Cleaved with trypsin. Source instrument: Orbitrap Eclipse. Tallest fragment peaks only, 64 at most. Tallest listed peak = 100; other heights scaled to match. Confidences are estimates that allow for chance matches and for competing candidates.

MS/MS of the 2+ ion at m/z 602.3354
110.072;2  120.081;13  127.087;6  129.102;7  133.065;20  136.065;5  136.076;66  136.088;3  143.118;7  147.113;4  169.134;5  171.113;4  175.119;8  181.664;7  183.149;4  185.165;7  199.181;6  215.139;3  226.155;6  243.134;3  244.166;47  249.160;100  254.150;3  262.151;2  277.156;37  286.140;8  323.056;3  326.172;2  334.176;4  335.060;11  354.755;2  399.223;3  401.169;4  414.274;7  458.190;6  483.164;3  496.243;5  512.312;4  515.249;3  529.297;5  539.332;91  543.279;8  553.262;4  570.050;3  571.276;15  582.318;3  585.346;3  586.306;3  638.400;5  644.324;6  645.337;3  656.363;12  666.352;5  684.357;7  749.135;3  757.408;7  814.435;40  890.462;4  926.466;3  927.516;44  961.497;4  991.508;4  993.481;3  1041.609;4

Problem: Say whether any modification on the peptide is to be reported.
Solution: No modification to report.

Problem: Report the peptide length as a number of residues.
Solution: 11 residues.

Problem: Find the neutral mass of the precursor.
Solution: Computed: 1202.656 Da. Method: (m/z − 1.00728) × 2.

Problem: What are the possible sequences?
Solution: YLLGLDDGIPK
Est. probability: 99%

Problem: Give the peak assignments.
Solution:
129.102: y1-H2O
136.076: imm(Y)
143.118: int(LG-CO)
147.113: y1
171.113: int(LG)
226.155: y2-H2O
244.166: y2
249.160: a2
277.156: b2
286.140: int(GLD)
399.223: int(LGLD)
401.169: int(GLDD)
414.274: y4
529.297: y5
644.324: y6
757.408: y7
814.435: y8
927.516: y9

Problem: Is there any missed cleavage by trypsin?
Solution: None.

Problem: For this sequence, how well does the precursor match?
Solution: From the calculated m/z, 602.3346, an error of +1.3 ppm follows.

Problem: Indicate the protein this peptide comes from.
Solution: Probable biotin sulfoxide reductase BisC (BDS reductase) (BSO reductase) (bisC, O06817), residues 281 to 291.

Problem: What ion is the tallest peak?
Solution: m/z 249.160: a2, the first 2 residues (YL), charge 1+, minus CO.